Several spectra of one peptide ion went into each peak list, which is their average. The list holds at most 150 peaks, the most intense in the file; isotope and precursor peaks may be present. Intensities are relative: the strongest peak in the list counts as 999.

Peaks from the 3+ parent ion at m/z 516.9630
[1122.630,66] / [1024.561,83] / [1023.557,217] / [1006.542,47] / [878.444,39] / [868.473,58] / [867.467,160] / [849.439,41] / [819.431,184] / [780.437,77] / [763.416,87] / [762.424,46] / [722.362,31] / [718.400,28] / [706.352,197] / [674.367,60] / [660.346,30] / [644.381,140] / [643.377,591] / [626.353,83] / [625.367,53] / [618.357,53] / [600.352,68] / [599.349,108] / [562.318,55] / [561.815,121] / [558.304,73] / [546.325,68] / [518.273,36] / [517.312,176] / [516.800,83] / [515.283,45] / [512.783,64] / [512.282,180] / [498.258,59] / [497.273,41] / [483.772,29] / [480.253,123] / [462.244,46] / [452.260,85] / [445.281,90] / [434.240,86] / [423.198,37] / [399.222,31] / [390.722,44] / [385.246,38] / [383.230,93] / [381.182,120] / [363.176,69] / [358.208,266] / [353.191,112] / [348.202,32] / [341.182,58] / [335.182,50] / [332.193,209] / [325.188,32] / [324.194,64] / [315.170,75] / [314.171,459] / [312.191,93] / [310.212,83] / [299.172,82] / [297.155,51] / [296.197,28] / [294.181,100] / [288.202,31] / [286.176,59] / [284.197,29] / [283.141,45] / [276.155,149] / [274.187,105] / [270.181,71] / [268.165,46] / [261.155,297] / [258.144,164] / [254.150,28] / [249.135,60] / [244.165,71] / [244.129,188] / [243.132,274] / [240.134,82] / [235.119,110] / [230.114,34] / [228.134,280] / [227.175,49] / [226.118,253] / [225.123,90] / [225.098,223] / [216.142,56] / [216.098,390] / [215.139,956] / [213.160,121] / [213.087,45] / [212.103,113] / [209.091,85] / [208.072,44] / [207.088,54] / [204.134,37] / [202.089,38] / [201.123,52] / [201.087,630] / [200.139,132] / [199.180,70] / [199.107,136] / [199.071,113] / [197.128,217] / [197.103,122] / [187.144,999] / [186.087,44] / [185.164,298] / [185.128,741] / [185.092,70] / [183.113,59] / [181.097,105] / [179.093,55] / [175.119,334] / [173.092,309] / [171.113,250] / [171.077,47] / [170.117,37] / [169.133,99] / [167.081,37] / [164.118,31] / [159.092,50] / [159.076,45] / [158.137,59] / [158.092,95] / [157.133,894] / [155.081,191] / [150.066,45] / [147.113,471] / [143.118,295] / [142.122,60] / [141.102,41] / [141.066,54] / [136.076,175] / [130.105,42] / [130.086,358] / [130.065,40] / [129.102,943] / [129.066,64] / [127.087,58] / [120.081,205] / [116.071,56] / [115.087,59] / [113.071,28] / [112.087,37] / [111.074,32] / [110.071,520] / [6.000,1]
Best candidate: IAELVGVSHPTIANK (secure, 99%)
PTMs: none
Molecular formula: C69H117N19O21
Calculated monoisotopic mass: 1547.8671 Da
Bond coverage: 14 of 14
Stretches of unproven order: none
Explained peaks:
110.07 → imm(H)
111.07 → imm(H) isotope
129.10 → y1-18
130.09 → y1-17
130.11 → y1-18 isotope
147.11 → y1
157.13 → a2
158.14 → a2 isotope
185.13 → b2
244.13 → y2-17
261.16 → y2
270.18 → int. LVG
286.18 → a3
294.18 → int. PTI-18
299.17 → int. IAN
312.19 → int. PTI
314.17 → b3
315.17 → y3-17
332.19 → y3
381.18 → int. GVSH
383.23 → int. PTIA
390.72 → y7^2+
399.22 → int. ELVG
423.20 → int. SHPT
434.24 → y8^2+
445.28 → y4
483.77 → y9^2+
497.27 → int. PTIAN
512.28 → y10^2+
512.78 → y10^2+ isotope
546.33 → y5
561.82 → y11^2+
562.32 → y11^2+ isotope
618.36 → y12^2+
625.37 → y6-18
626.35 → y6-17
643.38 → y6
644.38 → y6 isotope
674.37 → y13-17^2+
718.40 → y14^2+
762.42 → y7-18
763.42 → y7-17
780.44 → y7
867.47 → y8
868.47 → y8 isotope
1023.56 → y10
1024.56 → y10 isotope
1122.63 → y11

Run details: The specimen is from Escherichia coli. Note that fragmentation was by HCD.